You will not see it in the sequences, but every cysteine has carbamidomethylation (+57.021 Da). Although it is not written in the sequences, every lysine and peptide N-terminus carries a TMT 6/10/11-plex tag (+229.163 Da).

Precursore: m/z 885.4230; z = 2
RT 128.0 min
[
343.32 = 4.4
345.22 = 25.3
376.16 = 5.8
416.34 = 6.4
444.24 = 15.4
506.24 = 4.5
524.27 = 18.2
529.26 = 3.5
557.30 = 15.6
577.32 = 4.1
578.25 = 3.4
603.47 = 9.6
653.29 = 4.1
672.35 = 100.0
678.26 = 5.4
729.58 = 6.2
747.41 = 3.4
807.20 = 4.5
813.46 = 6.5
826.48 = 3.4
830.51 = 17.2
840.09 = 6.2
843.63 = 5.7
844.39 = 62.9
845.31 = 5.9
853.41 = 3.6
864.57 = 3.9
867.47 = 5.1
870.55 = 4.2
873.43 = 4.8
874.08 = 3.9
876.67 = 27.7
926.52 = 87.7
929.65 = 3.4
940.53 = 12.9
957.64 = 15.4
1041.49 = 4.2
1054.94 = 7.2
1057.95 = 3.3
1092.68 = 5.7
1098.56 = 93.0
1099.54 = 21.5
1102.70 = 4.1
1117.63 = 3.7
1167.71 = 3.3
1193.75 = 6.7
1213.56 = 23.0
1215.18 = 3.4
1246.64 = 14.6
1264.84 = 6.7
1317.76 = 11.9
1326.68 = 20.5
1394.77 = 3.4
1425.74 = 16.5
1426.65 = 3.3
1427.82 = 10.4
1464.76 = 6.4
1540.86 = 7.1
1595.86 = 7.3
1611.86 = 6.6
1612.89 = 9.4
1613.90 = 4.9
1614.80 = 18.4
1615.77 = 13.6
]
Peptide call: DVIDGDLCEAFMR
Confidence in the match: 0.99
Molecular formula: C72[13C]4H121N18[15N]O25S2 | Calculated mass: 1768.8327 Da | Share of listed intensity explained: 71% | Cleavages seen: 12 of 12 | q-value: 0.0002 | Source protein: Pre-mRNA-splicing factor RSE1 (PAPYR_6125, A0ABQ8UH97) | Protein positions: 1125-1137 | Protein's organism: Paratrimastix pyriformis | Order not shown by the fragments: none
Ion assignments: 524.27 = y4; 653.29 = y5; 813.46 = y6; 926.52 = y7; 1041.49 = y8; 1098.56 = y9; 1213.56 = y10; 1326.68 = y11; 1425.74 = y12; 345.22 = b1; 444.24 = b2; 557.30 = b3; 672.35 = b4; 729.58 = b5; 844.39 = b6; 957.64 = b7; 1117.63 = b8; 1246.64 = b9; 1317.76 = b10; 1464.76 = b11; 1595.86 = b12; 506.24 = y4-H2O; 826.48 = b6-H2O; 416.34 = a2; 929.65 = a7; 876.67 = precursor-H2O 2+; 845.31 = b6 isotope; 1426.65 = y12 isotope

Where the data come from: Sample from Paratrimastix pyriformis. Conditions of this sample: material: cells; tmt channels: differential centrifugation subcellular fractions (LOPIT). The digestion used trypsin. Fragment spectra were generated by CID and measured on Orbitrap Fusion. Fragment m/z values are accurate only to about 0.5.